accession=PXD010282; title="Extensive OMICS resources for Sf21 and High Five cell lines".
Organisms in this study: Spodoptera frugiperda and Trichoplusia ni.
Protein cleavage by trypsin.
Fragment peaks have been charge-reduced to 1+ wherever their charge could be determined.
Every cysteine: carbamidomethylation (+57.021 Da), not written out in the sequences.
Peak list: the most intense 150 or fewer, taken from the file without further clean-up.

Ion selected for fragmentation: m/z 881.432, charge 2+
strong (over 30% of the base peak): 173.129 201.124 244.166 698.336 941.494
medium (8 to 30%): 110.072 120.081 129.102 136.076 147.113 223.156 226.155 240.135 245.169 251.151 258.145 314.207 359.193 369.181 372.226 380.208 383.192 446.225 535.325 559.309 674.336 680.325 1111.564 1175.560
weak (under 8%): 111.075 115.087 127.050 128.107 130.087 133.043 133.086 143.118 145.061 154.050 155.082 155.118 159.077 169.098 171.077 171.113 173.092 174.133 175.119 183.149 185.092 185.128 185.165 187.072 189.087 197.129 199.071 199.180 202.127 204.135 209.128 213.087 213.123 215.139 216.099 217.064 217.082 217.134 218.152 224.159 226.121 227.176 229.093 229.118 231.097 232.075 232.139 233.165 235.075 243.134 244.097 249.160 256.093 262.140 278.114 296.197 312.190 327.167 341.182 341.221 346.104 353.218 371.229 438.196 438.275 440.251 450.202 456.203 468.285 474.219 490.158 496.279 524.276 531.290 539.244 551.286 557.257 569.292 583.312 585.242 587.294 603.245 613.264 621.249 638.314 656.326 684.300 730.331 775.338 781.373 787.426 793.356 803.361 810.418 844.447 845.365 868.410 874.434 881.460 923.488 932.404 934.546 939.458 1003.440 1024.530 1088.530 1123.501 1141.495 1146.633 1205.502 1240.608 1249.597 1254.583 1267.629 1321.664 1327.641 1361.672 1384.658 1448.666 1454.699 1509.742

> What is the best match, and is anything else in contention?
* SILGSESM(ox)PGLDLSDPK (confidence 0.99)

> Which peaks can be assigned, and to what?
244.166 (y(2)), 173.129 (a(2)), 941.494 (y(9)), 201.124 (b(2)), 383.192 (int(PGLD)), 147.113 (y(1)), 129.102 (y(1)-H2O), 559.309 (y(5)), 674.336 (b(7)), 226.155 (y(2)-H2O), 359.193 (y(3)), 446.225 (y(4)), 258.145 (int(LGS)), 1111.564 (y(11)-CH4SO), 240.135 (int(LGS-H2O)), 1175.560 (y(11)), 245.169 (y(2) iso1), 314.207 (b(3)), 171.113 (int(LG)), 496.279 (int(PGLDL)), 130.087 (y(1)-NH3), 199.071 (int(SE-H2O)), 235.075 (int(SM(ox))), 217.082 (int(SE)), 1024.530 (y(10)-CH4SO), 296.197 (b(3)-H2O), 1088.530 (b(11)), 781.373 (y(15)^2), 202.127 (b(2) iso1), 1384.658 (y(14)-CH4SO), 174.133 (a(2) iso1), 844.447 (y(8)), 353.218 (b(4)-H2O), 1454.699 (b(15)-CH4SO), 341.182 (y(3)-H2O), 371.229 (b(4)), 583.312 (int(PGLDLS)), 1448.666 (y(14)), 656.326 (b(7)-H2O), 145.061 (int(GS)), 440.251 (b(5)-H2O), 569.292 (b(6)-H2O), 213.087 (int(DP)), 1240.608 (y(12)-CH4SO), 923.488 (y(9)-H2O), 155.082 (int(PG)), 199.180 (int(IL-CO)), 1327.641 (y(13)-CH4SO), 217.064 (int(SM(ox)-H2O)), 227.176 (int(IL)), 185.092 (int(DP-CO)), 127.050 (int(GS-H2O)), 229.118 (int(LD)), 787.426 (y(7)), 189.087 (int(SE-CO)), 803.361 (b(8)-H2O), 143.118 (int(LG-CO))

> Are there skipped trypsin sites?
There are none.

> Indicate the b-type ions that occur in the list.
b2, b3, b4, b7 and b11.

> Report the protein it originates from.
Transcriptional repressor protein YY1 isoform X1 (LOC118280359, A0A9R0DJ75, Spodoptera frugiperda), residues 200 to 216 (other genes whose proteins hold it: 1).